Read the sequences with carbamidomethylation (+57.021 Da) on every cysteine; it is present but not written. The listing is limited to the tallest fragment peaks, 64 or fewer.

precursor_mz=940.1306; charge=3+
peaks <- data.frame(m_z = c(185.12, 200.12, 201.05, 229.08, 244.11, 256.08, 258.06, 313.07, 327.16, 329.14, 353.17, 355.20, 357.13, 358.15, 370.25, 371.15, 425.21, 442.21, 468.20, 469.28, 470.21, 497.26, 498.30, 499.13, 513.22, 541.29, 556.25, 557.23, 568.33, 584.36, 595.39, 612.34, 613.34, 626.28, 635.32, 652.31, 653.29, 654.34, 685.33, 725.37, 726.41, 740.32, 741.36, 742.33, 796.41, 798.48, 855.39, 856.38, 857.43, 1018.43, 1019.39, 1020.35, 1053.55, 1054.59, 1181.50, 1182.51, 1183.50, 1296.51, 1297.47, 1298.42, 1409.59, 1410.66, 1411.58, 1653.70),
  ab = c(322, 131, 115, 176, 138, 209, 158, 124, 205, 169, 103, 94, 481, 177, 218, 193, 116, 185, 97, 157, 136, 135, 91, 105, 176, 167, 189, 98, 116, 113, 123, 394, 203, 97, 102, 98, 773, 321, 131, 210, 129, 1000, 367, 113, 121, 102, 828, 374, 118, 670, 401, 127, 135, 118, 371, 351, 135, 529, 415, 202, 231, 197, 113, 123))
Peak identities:
185.12,y1
256.08,y2
370.25,y3
469.28,y4
556.25,y5
653.29,y6
327.16,y6(2+)
740.32,y7
855.39,y8
1018.43,y9
1181.50,y10
1296.51,y11
229.08,b2
357.13,b3
541.29,b5
612.34,b6
725.37,b7
796.41,b8
1053.55,b10
353.17,y3-NH3
635.32,y6-H2O
329.14,a3
442.21,a4
513.22,a5
1409.59,y12 or b13
613.34,b6+i
654.34,y6+i
726.41,b7+i
741.36,y7+i
856.38,y8+i
1019.39,y9+i
1297.47,y11+i
Rank 1: VEQIAAIAQELNELDYYDSPSVNAR[Label:13C(6)15N(4)], very strong, 99%
Monoisotopic mass: 2817.3696 Da | Bond coverage: 18 of 24 | Measured neutral mass: 2817.370 Da

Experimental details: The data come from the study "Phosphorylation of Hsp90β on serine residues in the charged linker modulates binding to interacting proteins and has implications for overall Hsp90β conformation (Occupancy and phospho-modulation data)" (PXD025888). Origin (species): Homo sapiens. Spectra were acquired on Orbitrap Fusion. Fragment m/z values are accurate only to about 0.5.